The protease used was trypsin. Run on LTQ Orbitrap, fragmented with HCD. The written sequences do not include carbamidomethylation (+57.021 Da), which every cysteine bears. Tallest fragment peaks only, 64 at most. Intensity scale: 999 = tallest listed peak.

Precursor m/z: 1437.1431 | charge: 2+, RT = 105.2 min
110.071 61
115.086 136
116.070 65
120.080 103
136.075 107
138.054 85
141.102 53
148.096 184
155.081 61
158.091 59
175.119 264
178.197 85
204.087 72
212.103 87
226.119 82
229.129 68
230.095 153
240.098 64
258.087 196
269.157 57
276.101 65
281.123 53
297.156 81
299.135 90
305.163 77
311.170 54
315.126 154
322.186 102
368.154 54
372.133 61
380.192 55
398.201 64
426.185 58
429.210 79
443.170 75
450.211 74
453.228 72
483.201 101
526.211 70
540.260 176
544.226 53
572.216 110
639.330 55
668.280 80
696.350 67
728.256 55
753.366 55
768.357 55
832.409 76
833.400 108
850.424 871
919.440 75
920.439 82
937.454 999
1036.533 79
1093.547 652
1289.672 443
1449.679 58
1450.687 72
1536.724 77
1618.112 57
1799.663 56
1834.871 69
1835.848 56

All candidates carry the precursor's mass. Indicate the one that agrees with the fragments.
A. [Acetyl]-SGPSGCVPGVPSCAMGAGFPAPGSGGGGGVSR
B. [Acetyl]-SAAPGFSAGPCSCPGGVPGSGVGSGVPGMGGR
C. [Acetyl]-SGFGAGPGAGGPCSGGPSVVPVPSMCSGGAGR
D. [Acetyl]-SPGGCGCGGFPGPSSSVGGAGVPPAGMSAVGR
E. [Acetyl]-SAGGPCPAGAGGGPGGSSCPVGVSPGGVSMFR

Option E. Matched b and y ions: 1 for A, 1 for B, 1 for C, 1 for D and 17 for E.

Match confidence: 0.99
Ion assignments: imm(F) (120.080), int(GP) (155.081), y1-NH3 (158.091), y1 (175.119), int(GGP) (212.103), int(PAG) (226.119), b3-H2O (240.098), int(PAGA) (297.156), int(PGGS) (299.135), y2-NH3 (305.163), int(PGGV) (311.170), b4 (315.126), y2 (322.186), int(GGPC) (372.133), int(PGGVS) (398.201), y3 (453.228), int(PCPAG) (483.201), y4 (540.260), b6 (572.216), y5 (639.330), y6 (696.350), y7 (753.366), y8-H2O (832.409), y8-NH3 (833.400), y8 (850.424), y9-H2O (919.440), y9-NH3 (920.439), y9 (937.454), y10 (1036.533), y11 (1093.547), y13 (1289.672), y14 (1449.679), y14 M+1 (1450.687), y15 (1536.724), y19 (1834.871)